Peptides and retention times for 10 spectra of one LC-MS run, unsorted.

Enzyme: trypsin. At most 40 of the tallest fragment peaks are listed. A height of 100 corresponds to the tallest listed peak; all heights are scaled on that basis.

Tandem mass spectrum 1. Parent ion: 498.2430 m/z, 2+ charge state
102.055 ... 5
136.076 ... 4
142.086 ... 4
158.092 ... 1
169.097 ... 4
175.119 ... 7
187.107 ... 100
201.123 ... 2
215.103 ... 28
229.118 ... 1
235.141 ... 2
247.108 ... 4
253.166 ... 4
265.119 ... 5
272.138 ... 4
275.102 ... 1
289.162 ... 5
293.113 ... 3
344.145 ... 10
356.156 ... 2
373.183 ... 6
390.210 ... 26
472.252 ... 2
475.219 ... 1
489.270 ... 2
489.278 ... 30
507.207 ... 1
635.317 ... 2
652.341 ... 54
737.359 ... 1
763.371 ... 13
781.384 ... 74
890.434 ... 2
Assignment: DVEYVTNR
Confidence: confident, 99%
Assignments:
- y1 +R, 175.119
- y2 +N, 289.162
- y3 +T, 390.210
- y4 +V, 489.278
- y5 +Y, 652.341
- y6 +E, 781.384
- b2 +DV, 215.103
- b3 +E, 344.145
- b4 +Y, 507.207
- y1-NH3, 158.092
- y2-NH3, 272.138
- y3-NH3, 373.183
- y4-NH3, 472.252
- y5-NH3, 635.317
- y6-H2O, 763.371
- a2, 187.107
- internal VT, 201.123
- internal VE, 229.118
- internal EY-CO, 265.119
- internal EY-H2O, 275.102
- internal EY, 293.113
- imm E, 102.055
- imm Y, 136.076
RT (min): 6.6

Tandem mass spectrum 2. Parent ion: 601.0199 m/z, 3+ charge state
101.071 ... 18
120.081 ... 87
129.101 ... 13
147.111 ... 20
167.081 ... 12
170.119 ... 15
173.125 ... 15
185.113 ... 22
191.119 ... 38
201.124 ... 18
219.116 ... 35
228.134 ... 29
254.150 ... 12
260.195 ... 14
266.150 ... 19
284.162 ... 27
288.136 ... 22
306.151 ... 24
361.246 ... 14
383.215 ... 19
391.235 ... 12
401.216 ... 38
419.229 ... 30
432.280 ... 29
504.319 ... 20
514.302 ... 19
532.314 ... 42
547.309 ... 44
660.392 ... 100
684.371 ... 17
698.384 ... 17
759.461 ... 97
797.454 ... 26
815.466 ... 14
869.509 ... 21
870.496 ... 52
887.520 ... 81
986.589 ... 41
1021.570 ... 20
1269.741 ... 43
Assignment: FASLIPSVVQVLDATIK
Confidence: confident, 99%
Assignments:
- y1 +K, 147.111
- y2 +I, 260.195
- y3 +T, 361.246
- y4 +A, 432.280
- y5 +D, 547.309
- y6 +L, 660.392
- y7 +V, 759.461
- y8 +Q, 887.520
- y9 +V, 986.589
- y12 +PSV, 1269.741
- b4, 419.229
- b5 +I, 532.314
- b8 +PSV, 815.466
- y1-H2O, 129.101
- y8-H2O, 869.509
- y8-NH3, 870.496
- b3-H2O, 288.136
- b4-H2O, 401.216
- b5-H2O, 514.302
- b7-H2O, 698.384
- b8-H2O, 797.454
- a2, 191.119
- a4, 391.235
- a5, 504.319
- internal SL, 201.124
- internal VQ, 228.134
- internal PSV-H2O, 266.150
- internal PSV, 284.162
- imm Q, 101.071
- imm F, 120.081
RT (min): 85.5

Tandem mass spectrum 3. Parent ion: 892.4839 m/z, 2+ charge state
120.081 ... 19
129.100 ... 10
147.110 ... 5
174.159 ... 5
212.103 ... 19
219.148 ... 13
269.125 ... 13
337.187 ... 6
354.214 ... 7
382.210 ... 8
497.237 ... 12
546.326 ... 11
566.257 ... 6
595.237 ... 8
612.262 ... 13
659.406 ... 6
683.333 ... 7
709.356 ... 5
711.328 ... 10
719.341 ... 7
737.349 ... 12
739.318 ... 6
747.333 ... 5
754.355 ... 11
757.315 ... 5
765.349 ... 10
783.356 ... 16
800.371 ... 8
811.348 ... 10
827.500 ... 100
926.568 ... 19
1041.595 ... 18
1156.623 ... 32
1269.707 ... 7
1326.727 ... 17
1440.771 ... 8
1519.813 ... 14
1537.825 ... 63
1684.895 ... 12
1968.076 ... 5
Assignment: VFPNGLDDVPALTQGIK
Confidence: confident, 99%
Assignments:
- y5, 546.326
- y6 +L, 659.406
- y8 +PA, 827.500
- y9 +V, 926.568
- y10 +D, 1041.595
- y11 +D, 1156.623
- y12 +L, 1269.707
- y13 +G, 1326.727
- y14 +N, 1440.771
- y15 +P, 1537.825
- y16 +F, 1684.895
- y15-H2O, 1519.813
- a2, 219.148
- internal PN, 212.103
- internal PNG, 269.125
- internal PNGL, 382.210
- internal PNGLD, 497.237
- internal PNGLDD, 612.262
- imm F, 120.081
RT (min): 56.1

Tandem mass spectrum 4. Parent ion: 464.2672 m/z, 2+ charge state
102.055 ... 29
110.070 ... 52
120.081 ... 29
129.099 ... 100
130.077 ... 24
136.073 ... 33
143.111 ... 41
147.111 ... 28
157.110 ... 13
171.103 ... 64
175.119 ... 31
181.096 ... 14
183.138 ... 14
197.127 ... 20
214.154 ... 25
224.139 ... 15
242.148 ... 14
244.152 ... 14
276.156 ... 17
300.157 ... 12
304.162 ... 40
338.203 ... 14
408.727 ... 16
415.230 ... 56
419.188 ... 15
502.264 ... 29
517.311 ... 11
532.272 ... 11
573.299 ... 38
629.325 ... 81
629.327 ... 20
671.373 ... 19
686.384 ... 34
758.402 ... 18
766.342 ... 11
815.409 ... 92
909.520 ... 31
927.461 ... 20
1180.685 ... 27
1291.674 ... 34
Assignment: QLLASPGNK
Confidence: confident, 99%
Assignments:
- y1 +K, 147.111
- y4 +PGN, 415.230
- y5 +S, 502.264
- y6 +A, 573.299
- y7 +L, 686.384
- b2 +QL, 242.148
- b2-H2O, 224.139
- b3-NH3, 338.203
- a2, 214.154
RT (min): 7.2

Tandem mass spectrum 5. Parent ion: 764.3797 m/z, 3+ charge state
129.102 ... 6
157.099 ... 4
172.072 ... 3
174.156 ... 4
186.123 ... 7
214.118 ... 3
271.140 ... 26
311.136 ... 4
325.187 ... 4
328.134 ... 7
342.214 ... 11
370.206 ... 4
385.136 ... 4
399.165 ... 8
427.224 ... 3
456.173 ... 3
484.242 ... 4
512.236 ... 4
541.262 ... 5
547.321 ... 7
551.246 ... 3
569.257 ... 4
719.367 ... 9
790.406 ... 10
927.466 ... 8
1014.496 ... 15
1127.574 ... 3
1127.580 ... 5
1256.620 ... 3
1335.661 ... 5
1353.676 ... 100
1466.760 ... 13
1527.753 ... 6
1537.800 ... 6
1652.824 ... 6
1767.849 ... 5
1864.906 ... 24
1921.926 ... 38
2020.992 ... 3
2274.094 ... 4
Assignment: VGNVGPDDALPEISHAGDVATTR
Confidence: confident, 99%
Assignments:
- y5, 547.321
- y7 +GD, 719.367
- y8 +A, 790.406
- y9 +H, 927.466
- y10 +S, 1014.496
- y11 +I, 1127.580
- y12 +E, 1256.620
- y13 +P, 1353.676
- y14 +L, 1466.760
- y15 +A, 1537.800
- y16 +D, 1652.824
- y17 +D, 1767.849
- y18 +P, 1864.906
- y19 +G, 1921.926
- y20 +V, 2020.992
- b2 +VG, 157.099
- b3 +N, 271.140
- b4 +V, 370.206
- y13-H2O, 1335.661
- a2, 129.102
- a4, 342.214
- internal GN, 172.072
- internal NV-CO, 186.123
- internal NV, 214.118
- internal GPDD, 385.136
- internal PDDAL, 512.236
RT (min): 34.1

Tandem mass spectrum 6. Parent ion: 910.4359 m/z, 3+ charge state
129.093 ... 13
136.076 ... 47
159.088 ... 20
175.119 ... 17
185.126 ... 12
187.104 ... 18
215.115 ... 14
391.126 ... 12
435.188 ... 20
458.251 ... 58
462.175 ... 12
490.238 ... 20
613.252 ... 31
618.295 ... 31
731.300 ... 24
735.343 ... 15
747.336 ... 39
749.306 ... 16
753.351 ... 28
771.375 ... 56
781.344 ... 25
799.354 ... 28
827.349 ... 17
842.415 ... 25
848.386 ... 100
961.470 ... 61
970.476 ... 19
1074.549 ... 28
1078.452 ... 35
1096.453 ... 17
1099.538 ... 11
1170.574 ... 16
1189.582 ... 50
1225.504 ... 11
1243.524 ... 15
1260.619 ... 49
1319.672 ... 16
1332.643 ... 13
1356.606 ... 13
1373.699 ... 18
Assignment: NEM(ox)ASTVYTTELLADLITEQSNNR
Confidence: confident, 99%
Assignments:
- y1 +R, 175.119
- y4 +SNN, 490.238
- y5 +Q, 618.295
- y6 +E, 747.336
- y7 +T, 848.386
- y8 +I, 961.470
- y9 +L, 1074.549
- y10 +D, 1189.582
- y11 +A, 1260.619
- y12 +L, 1373.699
- b3 +NEM(ox), 391.126
- b7, 749.306
- b11, 1243.524
- b12 +L, 1356.606
- b7-H2O, 731.300
- b10-H2O, 1096.453
- b11-H2O, 1225.504
- imm Y, 136.076
RT (min): 78.1

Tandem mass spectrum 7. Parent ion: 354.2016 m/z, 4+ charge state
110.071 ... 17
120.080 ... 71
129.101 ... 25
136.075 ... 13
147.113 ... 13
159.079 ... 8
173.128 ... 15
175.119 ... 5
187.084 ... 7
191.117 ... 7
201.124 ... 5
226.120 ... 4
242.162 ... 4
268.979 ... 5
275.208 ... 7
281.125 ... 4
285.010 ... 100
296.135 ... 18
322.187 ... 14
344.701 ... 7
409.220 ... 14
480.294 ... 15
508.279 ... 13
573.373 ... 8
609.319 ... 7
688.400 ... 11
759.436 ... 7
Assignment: SAHLVFADANIKK
Confidence: confident, 99%
Assignments:
- y1 +K, 147.113
- y2 +K, 275.208
- y5 +ANI, 573.373
- y6 +D, 688.400
- y6++, 344.701
- y7 +A, 759.436
- b2 +SA, 159.079
- b3 +H, 296.135
- b4 +L, 409.220
- y1-H2O, 129.101
- internal AHL, 322.187
- imm H, 110.071
- imm F, 120.080
RT (min): 12.2

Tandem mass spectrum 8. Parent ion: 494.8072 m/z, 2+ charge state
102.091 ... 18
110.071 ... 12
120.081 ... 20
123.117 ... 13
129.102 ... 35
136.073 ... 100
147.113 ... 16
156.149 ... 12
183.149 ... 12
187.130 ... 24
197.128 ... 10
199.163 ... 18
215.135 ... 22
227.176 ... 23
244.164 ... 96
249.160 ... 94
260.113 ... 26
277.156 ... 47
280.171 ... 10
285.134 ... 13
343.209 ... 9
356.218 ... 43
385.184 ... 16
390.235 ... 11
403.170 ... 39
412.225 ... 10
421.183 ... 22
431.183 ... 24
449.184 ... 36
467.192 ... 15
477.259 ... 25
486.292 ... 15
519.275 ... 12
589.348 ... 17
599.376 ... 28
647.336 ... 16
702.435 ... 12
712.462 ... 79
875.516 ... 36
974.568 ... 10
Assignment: IYLLELPK
Confidence: probable, 95%
Assignments:
- y1 +K, 147.113
- y2 +P, 244.164
- y4 +EL, 486.292
- y5 +L, 599.376
- y6 +L, 712.462
- y7 +Y, 875.516
- b2 +IY, 277.156
- b3 +L, 390.235
- y1-H2O, 129.102
- a2, 249.160
- internal LLE, 356.218
RT (min): 51.0

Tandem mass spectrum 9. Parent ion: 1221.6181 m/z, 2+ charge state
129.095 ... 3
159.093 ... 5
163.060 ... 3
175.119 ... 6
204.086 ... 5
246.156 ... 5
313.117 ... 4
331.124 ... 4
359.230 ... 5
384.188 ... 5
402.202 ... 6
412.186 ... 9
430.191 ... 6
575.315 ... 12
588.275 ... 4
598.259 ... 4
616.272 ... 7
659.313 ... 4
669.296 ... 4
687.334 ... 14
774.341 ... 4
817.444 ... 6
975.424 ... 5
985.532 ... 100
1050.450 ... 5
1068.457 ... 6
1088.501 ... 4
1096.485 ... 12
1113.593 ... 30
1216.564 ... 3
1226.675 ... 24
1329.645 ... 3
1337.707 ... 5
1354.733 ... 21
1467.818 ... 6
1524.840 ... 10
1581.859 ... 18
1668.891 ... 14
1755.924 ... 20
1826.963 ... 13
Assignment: AGDSVWASSGGLQLQPAEISEIAR
Confidence: confident, 99%
Assignments:
- y1 +R, 175.119
- y2 +A, 246.156
- y5 +SEI, 575.315
- y7 +EI, 817.444
- y9 +PA, 985.532
- y10 +Q, 1113.593
- y11 +L, 1226.675
- y12 +Q, 1354.733
- y13 +L, 1467.818
- y14 +G, 1524.840
- y15 +G, 1581.859
- y16 +S, 1668.891
- y17 +S, 1755.924
- y18 +A, 1826.963
- b4, 331.124
- b5 +V, 430.191
- b6 +W, 616.272
- b8 +AS, 774.341
- b11 +SGG, 975.424
- b12 +L, 1088.501
- b13 +Q, 1216.564
- b14 +L, 1329.645
- y12-NH3, 1337.707
- b4-H2O, 313.117
- b5-H2O, 412.186
- b6-H2O, 598.259
- b7-H2O, 669.296
- a5, 402.202
- a6, 588.275
- imm W, 159.093
RT (min): 58.5

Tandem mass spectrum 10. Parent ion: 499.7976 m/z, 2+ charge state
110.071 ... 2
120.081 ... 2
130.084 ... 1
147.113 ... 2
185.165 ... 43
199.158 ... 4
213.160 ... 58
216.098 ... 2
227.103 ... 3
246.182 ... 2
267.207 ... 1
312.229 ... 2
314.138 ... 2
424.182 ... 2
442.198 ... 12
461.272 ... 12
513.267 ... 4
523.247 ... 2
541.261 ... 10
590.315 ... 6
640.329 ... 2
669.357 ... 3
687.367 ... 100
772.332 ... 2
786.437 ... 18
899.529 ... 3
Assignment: VLVPESQVK
Confidence: confident, 99%
Assignments:
- y1 +K, 147.113
- y2 +V, 246.182
- y4 +SQ, 461.272
- y5 +E, 590.315
- y6 +P, 687.367
- y7 +V, 786.437
- y8 +L, 899.529
- b2 +VL, 213.160
- b3 +V, 312.229
- y6-H2O, 669.357
- a2, 185.165
- internal SQ, 216.098
- internal PE, 227.103
- internal PESQV, 541.261
RT (min): 10.8